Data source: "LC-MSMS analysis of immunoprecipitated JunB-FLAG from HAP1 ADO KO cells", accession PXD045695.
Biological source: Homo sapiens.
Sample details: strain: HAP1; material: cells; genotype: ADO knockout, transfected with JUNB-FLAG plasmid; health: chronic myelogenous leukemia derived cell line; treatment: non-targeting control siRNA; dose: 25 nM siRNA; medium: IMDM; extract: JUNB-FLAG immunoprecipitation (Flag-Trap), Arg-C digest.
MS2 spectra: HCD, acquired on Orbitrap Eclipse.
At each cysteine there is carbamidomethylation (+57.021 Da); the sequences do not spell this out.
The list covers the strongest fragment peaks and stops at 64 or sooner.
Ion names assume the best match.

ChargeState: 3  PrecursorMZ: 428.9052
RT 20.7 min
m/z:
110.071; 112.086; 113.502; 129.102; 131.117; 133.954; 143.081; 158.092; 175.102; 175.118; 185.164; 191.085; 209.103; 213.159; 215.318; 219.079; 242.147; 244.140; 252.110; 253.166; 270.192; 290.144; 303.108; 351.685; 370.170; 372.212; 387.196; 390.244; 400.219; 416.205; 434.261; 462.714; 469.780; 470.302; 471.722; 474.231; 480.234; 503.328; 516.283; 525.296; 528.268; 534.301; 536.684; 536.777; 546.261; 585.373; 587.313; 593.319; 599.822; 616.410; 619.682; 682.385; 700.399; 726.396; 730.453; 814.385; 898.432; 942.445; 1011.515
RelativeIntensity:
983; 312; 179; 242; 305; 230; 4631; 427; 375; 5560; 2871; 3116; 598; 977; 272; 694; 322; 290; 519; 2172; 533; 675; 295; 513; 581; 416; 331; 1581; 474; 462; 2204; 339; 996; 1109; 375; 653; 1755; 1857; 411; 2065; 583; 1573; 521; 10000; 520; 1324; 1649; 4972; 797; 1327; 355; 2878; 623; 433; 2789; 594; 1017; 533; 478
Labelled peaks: 175.118 y1, 290.144 y2, 546.261 y5, 351.685 y6++, 416.205 y7++, 480.234 y8++, 536.777 y9++, 593.319 y10++, 213.159 b2, 158.092 y1-NH3, 814.385 y7-NH3, 471.722 y8-NH3++, 528.268 y9-NH3++, 185.164 a2, 242.147 internal LQ, 112.086 imm R-NH3
Call: VLLQERGAQDR
Match probability: 99%
Other candidates: -
Modified residues: none | Calculated mass: 1283.6946 Da | Precursor mass error: -0.6 ppm | Share of listed intensity explained: 41% | Backbone bonds with an ion: 8 of 10 | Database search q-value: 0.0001 | Source protein: Hyaluronan mediated motility receptor (HMMR, O75330) | Protein positions: 93-103 | Precursor neutral mass: 1283.694 Da | Stretches of unproven order: G7-Q9
Apparently also in the isolation window: LRISPDR, 2+, precursor 428.75. Ions: 270.192 b2, 387.196 y3, 474.231 y4, 587.313 y5, 682.385 b6